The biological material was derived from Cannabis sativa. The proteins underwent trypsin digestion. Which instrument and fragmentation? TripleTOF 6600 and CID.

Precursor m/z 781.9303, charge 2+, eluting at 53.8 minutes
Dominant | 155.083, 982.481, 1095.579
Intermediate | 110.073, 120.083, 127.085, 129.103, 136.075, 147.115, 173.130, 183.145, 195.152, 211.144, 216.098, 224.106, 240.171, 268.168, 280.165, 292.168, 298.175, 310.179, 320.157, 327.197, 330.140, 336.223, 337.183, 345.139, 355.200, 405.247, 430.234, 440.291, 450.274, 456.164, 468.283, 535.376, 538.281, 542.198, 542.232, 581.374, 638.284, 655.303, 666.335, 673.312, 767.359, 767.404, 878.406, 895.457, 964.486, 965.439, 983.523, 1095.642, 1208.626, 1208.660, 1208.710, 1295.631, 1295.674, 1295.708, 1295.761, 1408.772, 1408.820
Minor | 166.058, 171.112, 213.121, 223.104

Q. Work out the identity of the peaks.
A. 147.115: y1, 310.179: y2, 538.281: y4, 666.335: y5, 767.404: y6, 895.457: y7, 982.481: y8, 1095.579: y9, 1208.660: y10, 1295.674: y11, 1408.772: y12, 155.083: b2, 268.168: b3, 355.200: b4, 468.283: b5, 581.374: b6, 129.103: y1-H2O, 292.168: y2-H2O, 964.486: y8-H2O, 965.439: y8-NH3, 337.183: b4-H2O, 450.274: b5-H2O, 127.085: a2, 240.171: a3, 440.291: a5, 211.144: int(PL), 216.098: int(SQ), 280.165: int(PLS-H2O), 298.175: int(PLS), 430.234: int(LSQT), 136.075: imm. Y

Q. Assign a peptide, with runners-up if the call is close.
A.
1. GPLSLLSQTQDLYK - 0.99

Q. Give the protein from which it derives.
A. Peptidase A1 domain-containing protein (LOC115705455, A0A803NSL1), residues 227 to 240.

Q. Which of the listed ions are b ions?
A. b2, b3, b4, b5 and b6.

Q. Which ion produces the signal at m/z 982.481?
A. The peak at m/z 982.481 is the ion y8, which here means the last 8 residues (SQTQDLYK), charge 1+.